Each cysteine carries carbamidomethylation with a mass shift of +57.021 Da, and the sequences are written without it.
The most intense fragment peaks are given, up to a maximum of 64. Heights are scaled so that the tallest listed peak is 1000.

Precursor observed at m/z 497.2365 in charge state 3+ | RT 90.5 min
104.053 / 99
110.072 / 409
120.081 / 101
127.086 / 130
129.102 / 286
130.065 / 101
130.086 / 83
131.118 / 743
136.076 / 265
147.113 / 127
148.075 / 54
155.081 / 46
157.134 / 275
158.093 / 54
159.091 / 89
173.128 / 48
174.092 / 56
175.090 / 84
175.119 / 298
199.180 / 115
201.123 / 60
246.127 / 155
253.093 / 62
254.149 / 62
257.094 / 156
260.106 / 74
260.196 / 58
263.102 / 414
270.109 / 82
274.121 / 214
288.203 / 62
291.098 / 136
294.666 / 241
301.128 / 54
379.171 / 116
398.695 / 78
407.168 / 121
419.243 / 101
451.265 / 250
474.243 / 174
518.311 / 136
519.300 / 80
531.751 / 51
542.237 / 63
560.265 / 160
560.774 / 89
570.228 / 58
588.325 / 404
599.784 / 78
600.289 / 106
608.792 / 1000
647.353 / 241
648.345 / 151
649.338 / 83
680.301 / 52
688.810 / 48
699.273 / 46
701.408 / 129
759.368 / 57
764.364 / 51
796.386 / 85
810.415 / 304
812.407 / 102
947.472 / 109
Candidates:
#1 LCPGDHYEVLMR [confident]
Theoretical neutral mass: 1488.6854 Da
Backbone bonds with an ion: 10 of 11
From protein: RIPOR family member 3 (RIPOR3, Q96MK2)
Protein positions: 217-228
Organism: Homo sapiens
Observed mass: 1488.688 Da
Residues the ladder does not order: L10-M11
Assignments:
m/z 104.05: Imm-M
m/z 110.07: Imm-H
m/z 127.09: int. PG-CO
m/z 136.08: Imm-Y
m/z 155.08: int. PG
m/z 158.09: y1-NH3
m/z 175.12: y1
m/z 246.13: a2
m/z 253.09: int. DH
m/z 270.11: int. PGD
m/z 274.12: b2
m/z 301.13: int. HY
m/z 407.17: int. PGDH
m/z 419.24: y3
m/z 474.24: y7(2+)
m/z 518.31: y4
m/z 531.75: y8(2+)
m/z 560.27: y9(2+)
m/z 570.23: int. PGDHY
m/z 599.78: y10-H2O(2+)
m/z 600.29: y10-H2O(2+) M+1
m/z 608.79: y10(2+)
m/z 647.35: y5
m/z 680.30: y11-NH3(2+)
m/z 688.81: y11(2+)
m/z 699.27: int. PGDHYE
m/z 810.42: y6
m/z 947.47: y7

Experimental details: Sample origin: Homo sapiens. Sample details: material: peripheral blood mononuclear cell nuclear extract; treatment: none (nuclear proteome); extract: nuclear extract, FASP digest; method: label-free, SAX fractionation; fraction: SAX pH 6. Peptides were produced with trypsin as the protease. Fragmentation = HCD.